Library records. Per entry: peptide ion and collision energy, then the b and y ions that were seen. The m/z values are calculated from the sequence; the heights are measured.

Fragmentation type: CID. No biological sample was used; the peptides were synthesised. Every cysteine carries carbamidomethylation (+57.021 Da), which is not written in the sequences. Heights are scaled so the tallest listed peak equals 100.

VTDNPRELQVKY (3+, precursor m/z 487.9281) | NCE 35
m/z 182.081 intensiteit 3 y1
m/z 201.123 intensiteit 11 b2
m/z 205.126 intensiteit 1 y3++
m/z 269.155 intensiteit 1 y4++
m/z 310.176 intensiteit 1 y2
m/z 316.150 intensiteit 1 b3
m/z 325.697 intensiteit 1 y5++
m/z 342.177 intensiteit 1 b6++
m/z 390.219 intensiteit 1 y6++
m/z 406.698 intensiteit 1 b7++
m/z 409.245 intensiteit 1 y3
m/z 430.193 intensiteit 2 b4
m/z 463.241 intensiteit 2 b8++
m/z 468.269 intensiteit 1 y7++
m/z 516.795 intensiteit 13 y8++
m/z 527.246 intensiteit 2 b5
m/z 527.270 intensiteit 2 b9++
m/z 537.303 intensiteit 2 y4
m/z 573.817 intensiteit 10 y9++
m/z 576.804 intensiteit 2 b10++
m/z 631.330 intensiteit 100 y10++
m/z 640.852 intensiteit 3 b11++
m/z 650.387 intensiteit 2 y5
m/z 681.854 intensiteit 65 y11++
m/z 683.347 intensiteit 1 b6
m/z 779.430 intensiteit 1 y6
m/z 812.390 intensiteit 1 b7
m/z 925.474 intensiteit 1 b8
m/z 935.531 intensiteit 1 y7
m/z 1053.532 intensiteit 1 b9
m/z 1152.601 intensiteit 1 b10

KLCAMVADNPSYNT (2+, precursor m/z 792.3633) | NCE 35
m/z 234.108 intensiteit 2 y2
m/z 242.186 intensiteit 1 b2
m/z 397.172 intensiteit 3 y3
m/z 402.217 intensiteit 1 b3
m/z 445.217 intensiteit 1 b8++
m/z 473.254 intensiteit 3 b4
m/z 484.204 intensiteit 2 y4
m/z 502.239 intensiteit 1 b9++
m/z 581.257 intensiteit 22 y5
m/z 594.281 intensiteit 3 b11++
m/z 604.295 intensiteit 10 b5
m/z 675.813 intensiteit 13 b12++
m/z 695.299 intensiteit 13 y6
m/z 703.363 intensiteit 41 b6
m/z 732.834 intensiteit 76 b13++
m/z 774.400 intensiteit 100 b7
m/z 810.326 intensiteit 3 y7
m/z 881.364 intensiteit 26 y8
m/z 889.427 intensiteit 16 b8
m/z 980.432 intensiteit 9 y9
m/z 1003.470 intensiteit 34 b9
m/z 1100.523 intensiteit 6 b10
m/z 1111.472 intensiteit 4 y10
m/z 1182.510 intensiteit 2 y11
m/z 1187.555 intensiteit 7 b11
m/z 1342.540 intensiteit 1 y12
m/z 1350.618 intensiteit 28 b12
m/z 1455.624 intensiteit 1 y13
m/z 1464.661 intensiteit 1 b13

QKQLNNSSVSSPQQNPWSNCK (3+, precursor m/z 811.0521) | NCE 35
m/z 254.613 intensiteit 1 y4++
m/z 257.161 intensiteit 1 b2
m/z 307.143 intensiteit 5 y2
m/z 363.698 intensiteit 1 b6++
m/z 385.219 intensiteit 2 b3
m/z 396.179 intensiteit 4 y6++
m/z 407.214 intensiteit 1 b7++
m/z 421.186 intensiteit 8 y3
m/z 450.730 intensiteit 4 b8++
m/z 453.200 intensiteit 3 y7++
m/z 498.303 intensiteit 2 b4
m/z 500.265 intensiteit 3 b9++
m/z 508.218 intensiteit 21 y4
m/z 517.230 intensiteit 4 y8++
m/z 543.781 intensiteit 3 b10++
m/z 581.259 intensiteit 3 y9++
m/z 587.297 intensiteit 6 b11++
m/z 612.346 intensiteit 3 b5
m/z 629.785 intensiteit 100 y10++
m/z 635.823 intensiteit 2 b12++
m/z 673.301 intensiteit 39 y11++
m/z 694.298 intensiteit 6 y5
m/z 699.852 intensiteit 9 b13++
m/z 716.817 intensiteit 14 y12++
m/z 726.389 intensiteit 3 b6
m/z 763.882 intensiteit 21 b14++
m/z 766.352 intensiteit 11 y13++
m/z 791.350 intensiteit 61 y6
m/z 820.903 intensiteit 4 b15++
m/z 853.384 intensiteit 6 y15++
m/z 869.429 intensiteit 2 b16++
m/z 900.453 intensiteit 5 b8
m/z 905.393 intensiteit 35 y7
m/z 910.405 intensiteit 4 y16++
m/z 962.469 intensiteit 12 b17++
m/z 967.427 intensiteit 7 y17++
m/z 999.522 intensiteit 13 b9
m/z 1023.969 intensiteit 2 y18++
m/z 1033.452 intensiteit 12 y8
m/z 1086.554 intensiteit 9 b10
m/z 1087.998 intensiteit 7 y19++
m/z 1152.045 intensiteit 1 y20++
m/z 1161.511 intensiteit 3 y9
m/z 1173.586 intensiteit 26 b11
m/z 1258.563 intensiteit 24 y10
m/z 1270.639 intensiteit 1 b12
m/z 1345.595 intensiteit 7 y11
m/z 1398.697 intensiteit 2 b13
m/z 1432.627 intensiteit 8 y12
m/z 1526.756 intensiteit 1 b14
m/z 1531.696 intensiteit 1 y13
m/z 1640.799 intensiteit 1 b15
m/z 1705.760 intensiteit 1 y15

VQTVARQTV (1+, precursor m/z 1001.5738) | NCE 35
m/z 329.182 intensiteit 5 b3
m/z 347.193 intensiteit 1 y3
m/z 428.250 intensiteit 4 b4
m/z 499.287 intensiteit 2 b5
m/z 503.294 intensiteit 5 y4
m/z 574.331 intensiteit 7 y5
m/z 655.389 intensiteit 37 b6
m/z 673.399 intensiteit 6 y6
m/z 774.447 intensiteit 4 y7
m/z 783.447 intensiteit 10 b7
m/z 884.495 intensiteit 13 b8
m/z 902.505 intensiteit 100 y8

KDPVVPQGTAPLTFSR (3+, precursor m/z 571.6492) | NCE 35
m/z 171.095 intensiteit 1 b3++
m/z 175.119 intensiteit 1 y1
m/z 205.113 intensiteit 1 y3++
m/z 244.129 intensiteit 2 b2
m/z 262.151 intensiteit 1 y2
m/z 270.163 intensiteit 1 b5++
m/z 312.179 intensiteit 1 y5++
m/z 318.689 intensiteit 1 b6++
m/z 341.182 intensiteit 1 b3
m/z 360.706 intensiteit 36 y6++
m/z 382.719 intensiteit 2 b7++
m/z 396.224 intensiteit 6 y7++
m/z 409.219 intensiteit 6 y3
m/z 411.229 intensiteit 5 b8++
m/z 440.250 intensiteit 4 b4
m/z 446.748 intensiteit 1 y8++
m/z 461.753 intensiteit 12 b9++
m/z 475.259 intensiteit 7 y9++
m/z 497.272 intensiteit 94 b10++
m/z 510.267 intensiteit 9 y4
m/z 539.288 intensiteit 36 y10++
m/z 539.319 intensiteit 36 b5
m/z 545.798 intensiteit 3 b11++
m/z 587.814 intensiteit 42 y11++
m/z 602.340 intensiteit 5 b12++
m/z 623.351 intensiteit 3 y5
m/z 636.372 intensiteit 1 b6
m/z 637.349 intensiteit 3 y12++
m/z 652.864 intensiteit 8 b13++
m/z 720.404 intensiteit 100 y6
m/z 726.398 intensiteit 14 b14++
m/z 735.409 intensiteit 2 y14++
m/z 764.430 intensiteit 3 b7
m/z 769.914 intensiteit 2 b15++
m/z 791.441 intensiteit 5 y7
m/z 792.923 intensiteit 3 y15++
m/z 821.452 intensiteit 1 b8
m/z 892.489 intensiteit 1 y8
m/z 922.499 intensiteit 2 b9
m/z 949.510 intensiteit 4 y9
m/z 993.536 intensiteit 12 b10
m/z 1077.569 intensiteit 1 y10
m/z 1174.621 intensiteit 1 y11
m/z 1203.673 intensiteit 1 b12

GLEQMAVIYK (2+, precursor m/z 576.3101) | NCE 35
m/z 171.113 intensiteit 8 b2
m/z 300.155 intensiteit 12 b3
m/z 310.176 intensiteit 57 y2
m/z 423.260 intensiteit 100 y3
m/z 426.736 intensiteit 2 y7++
m/z 428.214 intensiteit 15 b4
m/z 491.257 intensiteit 69 y8++
m/z 522.329 intensiteit 57 y4
m/z 547.799 intensiteit 59 y9++
m/z 559.254 intensiteit 63 b5
m/z 593.366 intensiteit 62 y5
m/z 630.292 intensiteit 33 b6
m/z 724.406 intensiteit 49 y6
m/z 729.360 intensiteit 65 b7
m/z 842.444 intensiteit 70 b8
m/z 852.465 intensiteit 64 y7
m/z 981.507 intensiteit 35 y8
m/z 1005.507 intensiteit 46 b9
m/z 1094.591 intensiteit 1 y9

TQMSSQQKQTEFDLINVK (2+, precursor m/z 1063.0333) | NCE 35
m/z 360.224 intensiteit 40 y3
m/z 361.154 intensiteit 12 b3
m/z 448.186 intensiteit 5 b4
m/z 473.308 intensiteit 21 y4
m/z 524.248 intensiteit 2 b9++
m/z 535.218 intensiteit 7 b5
m/z 586.392 intensiteit 100 y5
m/z 639.293 intensiteit 5 b11++
m/z 663.277 intensiteit 11 b6
m/z 667.869 intensiteit 3 y11++
m/z 701.419 intensiteit 35 y6
m/z 731.899 intensiteit 3 y12++
m/z 770.341 intensiteit 41 b13++
m/z 791.335 intensiteit 23 b7
m/z 795.928 intensiteit 3 y13++
m/z 826.883 intensiteit 17 b14++
m/z 839.444 intensiteit 12 y14++
m/z 848.488 intensiteit 48 y7
m/z 882.960 intensiteit 16 y15++
m/z 883.425 intensiteit 49 b15++
m/z 919.430 intensiteit 22 b8
m/z 940.446 intensiteit 24 b16++
m/z 948.480 intensiteit 85 y16++
m/z 977.530 intensiteit 29 y8
m/z 989.981 intensiteit 93 b17++
m/z 1012.510 intensiteit 11 y17++
m/z 1047.489 intensiteit 35 b9
m/z 1078.578 intensiteit 40 y9
m/z 1148.536 intensiteit 22 b10
m/z 1206.636 intensiteit 41 y10
m/z 1277.579 intensiteit 42 b11
m/z 1334.731 intensiteit 55 y11
m/z 1424.647 intensiteit 23 b12
m/z 1462.790 intensiteit 23 y12
m/z 1539.674 intensiteit 71 b13
m/z 1590.849 intensiteit 9 y13
m/z 1652.758 intensiteit 16 b14
m/z 1677.881 intensiteit 7 y14
m/z 1764.913 intensiteit 5 y15
m/z 1765.843 intensiteit 45 b15
m/z 1879.885 intensiteit 9 b16
m/z 1895.953 intensiteit 4 y16
m/z 1978.954 intensiteit 1 b17

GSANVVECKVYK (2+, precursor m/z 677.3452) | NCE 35
m/z 216.098 intensiteit 1 b3
m/z 310.176 intensiteit 14 y2
m/z 330.141 intensiteit 4 b4
m/z 409.245 intensiteit 10 y3
m/z 429.209 intensiteit 14 b5
m/z 463.244 intensiteit 2 y7++
m/z 473.227 intensiteit 1 b9++
m/z 512.778 intensiteit 2 y8++
m/z 522.761 intensiteit 1 b10++
m/z 528.278 intensiteit 4 b6
m/z 537.340 intensiteit 4 y4
m/z 569.800 intensiteit 17 y9++
m/z 604.292 intensiteit 3 b11++
m/z 605.318 intensiteit 17 y10++
m/z 648.834 intensiteit 9 y11++
m/z 657.320 intensiteit 4 b7
m/z 697.370 intensiteit 19 y5
m/z 817.351 intensiteit 2 b8
m/z 826.413 intensiteit 45 y6
m/z 925.481 intensiteit 100 y7
m/z 945.446 intensiteit 6 b9
m/z 1024.550 intensiteit 18 y8
m/z 1044.514 intensiteit 27 b10
m/z 1138.593 intensiteit 4 y9
m/z 1207.578 intensiteit 17 b11
m/z 1209.630 intensiteit 1 y10